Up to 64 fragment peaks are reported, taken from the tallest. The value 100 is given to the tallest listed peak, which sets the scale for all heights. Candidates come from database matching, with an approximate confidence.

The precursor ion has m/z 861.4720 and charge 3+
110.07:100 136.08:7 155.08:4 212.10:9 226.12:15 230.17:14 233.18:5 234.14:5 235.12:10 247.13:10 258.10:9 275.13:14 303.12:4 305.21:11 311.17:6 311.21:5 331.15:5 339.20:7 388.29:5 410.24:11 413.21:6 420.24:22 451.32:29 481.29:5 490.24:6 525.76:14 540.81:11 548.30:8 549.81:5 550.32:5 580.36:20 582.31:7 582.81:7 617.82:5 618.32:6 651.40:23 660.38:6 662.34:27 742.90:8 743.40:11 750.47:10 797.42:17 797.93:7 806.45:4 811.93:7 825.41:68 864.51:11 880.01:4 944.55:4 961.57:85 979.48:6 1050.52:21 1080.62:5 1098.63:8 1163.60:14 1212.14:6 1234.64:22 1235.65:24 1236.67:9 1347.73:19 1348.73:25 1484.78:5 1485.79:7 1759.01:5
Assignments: {"y1": 451.32, "y2": 580.36, "y3": 651.40, "y4": 750.47, "y5": 864.51, "y6": 961.57, "y6 2+": 481.29, "y7": 1098.63, "y7 2+": 549.81, "b1": 420.24, "b2": 548.30, "b3": 662.34, "b4": 825.41, "b6": 979.48, "b7": 1050.52, "b8": 1163.60, "b9": 1234.64, "b10": 1347.73, "b11": 1484.78, "b11 2+": 742.90, "y7-H2O": 1080.62, "y7-H2O 2+": 540.81, "a4": 797.42, "int PG": 155.08, "int PN": 212.10, "int PGA": 226.12, "int HP": 235.12, "int HH-CO": 247.13, "int HH": 275.13, "int PNV": 311.17, "int PGAI": 339.20, "int PGAIA": 410.24, "imm. H": 110.07, "imm. Y": 136.08, "whole tag": 305.21, "y7 2+ isotope": 550.32, "b11 2+ isotope": 743.40, "b9 isotope": 1235.65, "b10 isotope": 1348.73, "b11 isotope": 1485.79}
Plausible peptides:
  (tmtpro)-DQNYPGAIAIHHPNVAEK(tmtpro) (0.99)
Chemical formula: C103[13C]14H182N28[15N]4O33; Calculated monoisotopic mass: 2581.3898 Da; Error: +1.7 ppm; Backbone bonds with an ion: 16 of 17; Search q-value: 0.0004; Observed mass: 2581.394 Da

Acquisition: This sample is of Homo sapiens origin. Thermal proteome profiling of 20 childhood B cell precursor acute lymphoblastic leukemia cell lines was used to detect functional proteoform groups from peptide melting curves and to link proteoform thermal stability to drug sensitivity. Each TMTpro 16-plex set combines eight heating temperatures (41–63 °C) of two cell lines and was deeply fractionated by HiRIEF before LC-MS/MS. Conditions of this sample: material: cells; health: childhood B cell precursor acute lymphoblastic leukemia; extract: soluble protein after heat treatment; fraction: 56. Digested with trypsin. The fragmentation method was HCD, and the measurements were made on Q Exactive HF.